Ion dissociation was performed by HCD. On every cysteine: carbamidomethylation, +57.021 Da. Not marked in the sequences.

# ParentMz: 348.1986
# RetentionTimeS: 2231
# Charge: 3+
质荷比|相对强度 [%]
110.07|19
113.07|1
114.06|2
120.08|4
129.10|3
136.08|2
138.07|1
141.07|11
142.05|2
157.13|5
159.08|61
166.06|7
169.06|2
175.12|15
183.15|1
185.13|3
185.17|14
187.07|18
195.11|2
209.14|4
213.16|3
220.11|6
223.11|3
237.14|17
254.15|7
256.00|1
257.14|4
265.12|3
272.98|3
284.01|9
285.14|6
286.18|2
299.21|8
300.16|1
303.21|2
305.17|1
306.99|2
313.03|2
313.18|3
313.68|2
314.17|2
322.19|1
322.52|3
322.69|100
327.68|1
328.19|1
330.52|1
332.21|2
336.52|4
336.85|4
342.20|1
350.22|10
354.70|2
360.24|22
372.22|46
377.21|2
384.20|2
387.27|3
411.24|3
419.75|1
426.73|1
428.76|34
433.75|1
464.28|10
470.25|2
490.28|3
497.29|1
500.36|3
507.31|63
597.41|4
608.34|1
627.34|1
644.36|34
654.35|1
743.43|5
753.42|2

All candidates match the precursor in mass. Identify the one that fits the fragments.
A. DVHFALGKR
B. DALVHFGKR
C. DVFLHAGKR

B = DALVHFGKR. Matched b and y fragment ions: 4 for A, 13 for B and 4 for C.

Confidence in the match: almost certain
Identified fragments: imm. H = 110.07 | imm. F = 120.08 | internal AL-CO = 157.13 | a_2 = 159.08 | b_2-H2O = 169.06 | y_1 = 175.12 | internal AL = 185.13 | internal LV-CO = 185.17 | b_2 = 187.07 | internal VH-CO = 209.14 | internal LV = 213.16 | internal VH = 237.14 | y_4++ = 254.15 | internal HF-CO = 257.14 | internal HF = 285.14 | y_7+++ = 286.18 | b_3 = 300.16 | y_2 = 303.21 | y_5-NH3++ = 314.17 | y_5++ = 322.69 | p-H2O+++ = 342.20 | internal LVH = 350.22 | y_3 = 360.24 | y_6++ = 372.22 | internal VHF = 384.20 | y_7++ = 428.76 | y_8++ = 464.28 | internal HFGK = 470.25 | y_4-NH3 = 490.28 | internal LVHF = 497.29 | y_4 = 507.31 | y_5-NH3 = 627.34 | y_5 = 644.36 | y_6 = 743.43